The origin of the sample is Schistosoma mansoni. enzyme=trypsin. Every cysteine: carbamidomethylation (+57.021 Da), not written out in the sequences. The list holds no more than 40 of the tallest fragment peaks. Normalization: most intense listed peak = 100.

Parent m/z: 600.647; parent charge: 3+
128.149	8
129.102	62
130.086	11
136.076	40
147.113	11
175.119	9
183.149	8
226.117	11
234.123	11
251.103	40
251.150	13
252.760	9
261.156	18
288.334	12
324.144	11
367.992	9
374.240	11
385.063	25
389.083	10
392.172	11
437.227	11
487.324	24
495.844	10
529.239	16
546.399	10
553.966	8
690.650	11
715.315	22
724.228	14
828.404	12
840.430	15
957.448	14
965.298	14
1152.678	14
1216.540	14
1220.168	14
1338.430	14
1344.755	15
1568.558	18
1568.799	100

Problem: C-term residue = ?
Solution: Lysine, i.e. K.

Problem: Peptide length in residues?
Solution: 14 residues long.

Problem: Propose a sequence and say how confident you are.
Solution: DYLHWLEENLLLNK
Assignment confidence: 99%

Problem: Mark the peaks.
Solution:
129.102	y1-H2O
130.086	y1-NH3
136.076	imm. Y
147.113	y1
251.103	a2
261.156	y2
374.240	y3
437.227	LHW internal
487.324	y4
529.239	b4
715.315	b5
828.404	b6
957.448	b7

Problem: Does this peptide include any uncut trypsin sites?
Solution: It has none.

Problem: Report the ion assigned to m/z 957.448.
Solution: Assignment for m/z 957.448: b7, i.e. the first 7 residues (DYLHWLE), charge 1+.

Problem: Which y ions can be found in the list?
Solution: y1, y2, y3 and y4.